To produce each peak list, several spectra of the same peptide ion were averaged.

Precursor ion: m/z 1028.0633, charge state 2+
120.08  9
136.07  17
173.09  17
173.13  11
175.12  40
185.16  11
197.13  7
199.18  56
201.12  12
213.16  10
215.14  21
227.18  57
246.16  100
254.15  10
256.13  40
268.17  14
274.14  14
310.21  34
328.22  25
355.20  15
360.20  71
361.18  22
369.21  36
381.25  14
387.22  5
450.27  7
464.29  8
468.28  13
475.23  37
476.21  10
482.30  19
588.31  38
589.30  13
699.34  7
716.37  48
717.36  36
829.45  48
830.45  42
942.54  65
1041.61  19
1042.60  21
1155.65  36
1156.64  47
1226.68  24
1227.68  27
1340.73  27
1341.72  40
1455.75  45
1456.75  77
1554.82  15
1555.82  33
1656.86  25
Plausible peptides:
1. LTATIENNRVILEIDNAR - 99%
PTMs: none | Chemical formula: C87H151N27O30 | Species: Homo sapiens
Peak assignments: 175.12 = y1; 197.13 = b2-H2O; 215.14 = b2; 246.16 = y2; 256.13 = internal TAT-H2O; 268.17 = b3-H2O; 274.14 = internal TAT; 360.20 = y3; 369.21 = b4-H2O; 387.22 = b4; 475.23 = y4; 482.30 = b5-H2O; 588.31 = y5; 699.34 = y6-H2O; 717.36 = y6; 830.45 = y7; 1042.60 = y9; 1555.82 = y13

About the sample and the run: Taxon: Homo sapiens. Precursors were fragmented using HCD.